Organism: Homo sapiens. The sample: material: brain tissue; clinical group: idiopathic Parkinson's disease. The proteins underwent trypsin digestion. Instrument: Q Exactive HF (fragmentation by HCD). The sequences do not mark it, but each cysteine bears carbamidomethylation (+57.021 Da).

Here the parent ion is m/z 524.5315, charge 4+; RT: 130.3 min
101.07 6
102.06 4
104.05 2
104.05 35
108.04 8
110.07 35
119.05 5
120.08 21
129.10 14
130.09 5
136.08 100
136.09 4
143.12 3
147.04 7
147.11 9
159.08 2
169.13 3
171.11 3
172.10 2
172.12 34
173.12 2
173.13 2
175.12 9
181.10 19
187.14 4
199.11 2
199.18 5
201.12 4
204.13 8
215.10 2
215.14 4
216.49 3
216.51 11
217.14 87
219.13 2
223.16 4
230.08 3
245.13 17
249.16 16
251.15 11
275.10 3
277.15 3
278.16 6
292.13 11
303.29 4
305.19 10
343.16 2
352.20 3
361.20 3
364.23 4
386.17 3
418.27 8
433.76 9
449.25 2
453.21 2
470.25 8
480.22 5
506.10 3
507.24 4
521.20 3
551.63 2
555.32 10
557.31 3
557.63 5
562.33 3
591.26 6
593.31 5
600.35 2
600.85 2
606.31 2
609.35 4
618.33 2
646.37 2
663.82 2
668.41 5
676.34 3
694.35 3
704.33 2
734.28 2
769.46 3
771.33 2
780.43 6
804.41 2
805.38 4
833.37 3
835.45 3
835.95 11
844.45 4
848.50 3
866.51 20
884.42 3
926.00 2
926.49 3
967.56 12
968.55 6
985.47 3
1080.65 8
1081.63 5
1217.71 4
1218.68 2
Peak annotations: 101.07 (Imm-Q) | 104.05 (Imm-M) | 110.07 (Imm-H) | 129.10 (y1-H2O+) | 130.09 (y1-NH3+) | 136.08 (Imm-Y) | 147.11 (y1+) | 159.08 (int(TG)) | 171.11 (int(TP-CO)) | 181.10 (int(TP-H2O)) | 187.14 (int(LT-CO)) | 199.11 (int(TP)) | 201.12 (y4-NH3++) | 204.13 (y2+) | 215.14 (int(LT)) | 217.14 (a2+) | 223.16 (int(LH-CO)) | 230.08 (int(ND)) | 245.13 (b2+) | 249.16 (int(LY-CO)) | 251.15 (int(LH)) | 277.15 (int(LY)) | 278.16 (y5++) | 292.13 (int(YQ)) | 343.16 (int(NDL)) | 352.20 (int(HLT)) | 364.23 (int(LHL)) | 418.27 (y4+) | 433.76 (y8++) | 449.25 (int(HLTP)) | 480.22 (int(NDLH)) | 521.20 (int(YQND)) | 555.32 (y5+) | 562.33 (int(PTLHL)) | 600.35 (y11-H2O++) | 600.85 (y11-NH3++) | 609.35 (y11++) | 663.82 (b11++) | 668.41 (y6+) | 769.46 (y7+) | 780.43 (y14++) | 835.45 (y15-H2O++) | 835.95 (y15-NH3++) | 844.45 (y15++) | 848.50 (y8-H2O+) | 866.51 (y8+) | 926.00 (y16++) | 926.49 (y16++ 13C) | 967.56 (y9+) | 1080.65 (y10+) | 1217.71 (y11+)
Rank 1: MLYQNDLHLTPTLHLTGK
Confidence: confident, 99%
Modifications: none; Molecular formula: C94H151N25O27S; Precursor mass error: +1.8 ppm; Bond coverage: 13 of 17; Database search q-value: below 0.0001; From protein: Contactin-2 (CNTN2, Q02246); Measured neutral mass: 2094.097 Da; Stretches of unproven order: M1-L2, N5-L7, L15-T16